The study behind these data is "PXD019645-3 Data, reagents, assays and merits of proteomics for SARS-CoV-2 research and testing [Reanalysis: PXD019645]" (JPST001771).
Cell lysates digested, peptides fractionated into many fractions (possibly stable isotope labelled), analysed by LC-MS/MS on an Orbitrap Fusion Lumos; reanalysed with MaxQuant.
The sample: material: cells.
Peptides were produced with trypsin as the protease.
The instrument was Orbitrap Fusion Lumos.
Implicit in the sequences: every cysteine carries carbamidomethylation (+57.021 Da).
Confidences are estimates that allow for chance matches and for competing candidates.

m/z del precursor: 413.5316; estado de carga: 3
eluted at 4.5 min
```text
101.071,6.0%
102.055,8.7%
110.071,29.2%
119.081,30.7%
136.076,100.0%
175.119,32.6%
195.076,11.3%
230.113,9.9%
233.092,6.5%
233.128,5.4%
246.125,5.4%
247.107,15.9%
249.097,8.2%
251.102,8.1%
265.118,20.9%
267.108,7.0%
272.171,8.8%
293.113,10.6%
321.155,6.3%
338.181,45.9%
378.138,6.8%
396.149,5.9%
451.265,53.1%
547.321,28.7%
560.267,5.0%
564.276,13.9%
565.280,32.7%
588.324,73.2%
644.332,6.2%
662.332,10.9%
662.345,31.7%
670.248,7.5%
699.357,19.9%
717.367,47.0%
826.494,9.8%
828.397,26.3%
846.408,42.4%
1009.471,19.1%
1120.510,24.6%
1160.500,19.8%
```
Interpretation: TQYEEHIYR
Chance of being right: 99%
Molecular formula: C55H79N15O18
Calculated mass: 1237.5728 Da
Precursor error: +0.2 ppm
Explained intensity: 71%
Assigned peaks: 101.071 = immonium Q, 102.055 = immonium E, 110.071 = immonium H, 136.076 = immonium Y, 175.119 = y1, 230.113 = b2, 249.097 = internal-EH-H2O, 265.118 = internal-YE-CO, 267.108 = internal-EH, 293.113 = internal-YE, 321.155 = y2-NH3, 338.181 = y2, 378.138 = internal-EEH-H2O, 396.149 = internal-EEH, 451.265 = y3, 560.267 = y8-H2O++, 588.324 = y4, 699.357 = y5-H2O, 717.367 = y5, 828.397 = y6-H2O, 846.408 = y6, 1009.471 = y7, 1120.510 = y8-NH3